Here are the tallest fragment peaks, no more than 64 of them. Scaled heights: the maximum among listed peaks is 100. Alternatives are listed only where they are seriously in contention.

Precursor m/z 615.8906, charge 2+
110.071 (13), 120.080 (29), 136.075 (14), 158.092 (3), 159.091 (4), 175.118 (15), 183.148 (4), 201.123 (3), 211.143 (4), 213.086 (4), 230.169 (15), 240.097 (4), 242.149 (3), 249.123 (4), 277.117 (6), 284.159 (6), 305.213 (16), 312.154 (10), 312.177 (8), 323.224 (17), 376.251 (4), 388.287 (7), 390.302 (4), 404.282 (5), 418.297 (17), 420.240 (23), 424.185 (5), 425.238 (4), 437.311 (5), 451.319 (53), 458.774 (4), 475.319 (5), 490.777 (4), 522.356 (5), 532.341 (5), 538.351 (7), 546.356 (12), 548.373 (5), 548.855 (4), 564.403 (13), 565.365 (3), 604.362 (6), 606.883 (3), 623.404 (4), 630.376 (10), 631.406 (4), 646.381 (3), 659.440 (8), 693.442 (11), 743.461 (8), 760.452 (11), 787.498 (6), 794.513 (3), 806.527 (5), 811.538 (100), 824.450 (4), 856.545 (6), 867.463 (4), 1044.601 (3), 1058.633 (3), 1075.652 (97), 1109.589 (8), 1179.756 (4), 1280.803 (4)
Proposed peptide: [TMTpro]-DPLILLSR - fairly high, 90%
Monoisotopic mass: 1229.7668 Da; Precursor error: -0.1 ppm; Explained intensity: 28%; Bond coverage: 5 of 7; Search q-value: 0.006; From protein: Protein O-glucosyltransferase 1 (Poglut1, Q8BYB9); Taxon: Mus musculus
Fragment assignments:
mz,ion
158.092,y1-17
175.118,y1
305.213,intact tag
420.240,b1
437.311,internal PLIL
606.883,p-18^2
630.376,b3
743.461,b4
794.513,y7-17
811.538,y7
856.545,b5

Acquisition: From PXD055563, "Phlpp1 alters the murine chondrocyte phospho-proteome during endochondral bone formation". The material is from Mus musculus. Cleavage enzyme: trypsin. Instrument for these spectra: Orbitrap Fusion Lumos.